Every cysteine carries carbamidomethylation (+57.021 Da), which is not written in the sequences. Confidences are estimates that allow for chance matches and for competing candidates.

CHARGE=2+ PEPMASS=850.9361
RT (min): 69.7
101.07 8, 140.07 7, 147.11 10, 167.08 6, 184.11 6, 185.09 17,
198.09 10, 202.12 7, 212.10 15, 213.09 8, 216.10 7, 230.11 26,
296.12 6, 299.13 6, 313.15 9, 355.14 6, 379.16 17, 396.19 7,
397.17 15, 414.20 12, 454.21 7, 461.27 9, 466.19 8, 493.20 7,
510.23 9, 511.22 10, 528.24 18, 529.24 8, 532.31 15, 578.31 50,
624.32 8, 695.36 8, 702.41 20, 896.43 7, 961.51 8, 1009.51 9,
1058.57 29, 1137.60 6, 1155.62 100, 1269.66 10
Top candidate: QTTTNPPCVGIASNIK
Confidence in the match: very strong, 99%
Mods: only the fixed ones
Formula: C71H121N21O25S
Calculated mass: 1699.8563 Da
Mass error: +0.8 ppm
Explained intensity: 72%
Backbone bonds with an ion: 9 of 15
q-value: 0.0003
Order not fixed by the main ion series: Q1-T2, C8-V9, G10-I11, S13-I15
Fragment ions:
a1: 101.07
y1: 147.11
internal TN-18: 198.09
a2: 202.12
b2-18: 212.10
b2-17: 213.09
internal TN: 216.10
b2: 230.11
b3-18: 313.15
internal PPC: 355.14
b4-18: 414.20
internal PPCV: 454.21
y4: 461.27
b5-18: 528.24
y5: 532.31
y11(2+): 578.31
internal PPCVGI: 624.32
y7: 702.41
y9: 961.51
y10: 1058.57
y11-18: 1137.60
y11: 1155.62
y12: 1269.66

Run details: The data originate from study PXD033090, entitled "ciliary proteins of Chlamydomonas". In terms of species, the sample is from Chlamydomonas reinhardtii. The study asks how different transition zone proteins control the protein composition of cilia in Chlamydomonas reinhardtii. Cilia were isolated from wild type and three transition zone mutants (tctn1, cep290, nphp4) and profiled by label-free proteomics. The sample: strain: 21gr (CC-1690, mt+); genotype: wild type; material: cilia. Proteolysis was carried out with trypsin. Spectra were recorded on Q Exactive HF using HCD fragmentation.